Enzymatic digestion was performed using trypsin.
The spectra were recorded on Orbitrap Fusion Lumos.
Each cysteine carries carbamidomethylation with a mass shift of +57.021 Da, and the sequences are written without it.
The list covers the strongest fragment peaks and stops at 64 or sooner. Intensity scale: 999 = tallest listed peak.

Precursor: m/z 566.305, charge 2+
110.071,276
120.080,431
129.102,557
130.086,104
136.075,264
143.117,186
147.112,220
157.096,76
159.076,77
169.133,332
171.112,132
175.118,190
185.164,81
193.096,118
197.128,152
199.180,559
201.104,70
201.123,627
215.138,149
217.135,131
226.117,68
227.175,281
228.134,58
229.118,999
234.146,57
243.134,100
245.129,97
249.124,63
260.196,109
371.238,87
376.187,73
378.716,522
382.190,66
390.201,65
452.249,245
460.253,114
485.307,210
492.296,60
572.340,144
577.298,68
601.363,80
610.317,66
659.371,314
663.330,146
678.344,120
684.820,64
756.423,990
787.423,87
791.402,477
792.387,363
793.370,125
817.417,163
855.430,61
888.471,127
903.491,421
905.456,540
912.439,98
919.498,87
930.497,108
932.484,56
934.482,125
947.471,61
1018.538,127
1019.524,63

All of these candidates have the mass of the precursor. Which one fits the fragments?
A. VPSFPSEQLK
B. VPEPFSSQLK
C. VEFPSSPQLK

C, namely VEFPSSPQLK.

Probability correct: 0.99
Labelled peaks: imm F (120.080), y(1)-H2O (129.102), y(1)-NH3 (130.086), y(1) (147.112), a(2) (201.123), PQ internal (226.117), b(2) (229.118), FP internal (245.129), y(2) (260.196), b(3) (376.187), y(7)^2+ (378.716), y(8)^2+ (452.249), y(4) (485.307), y(5) (572.340), PSSPQL internal (610.317), y(6) (659.371), y(7) (756.423), y(8) (903.491)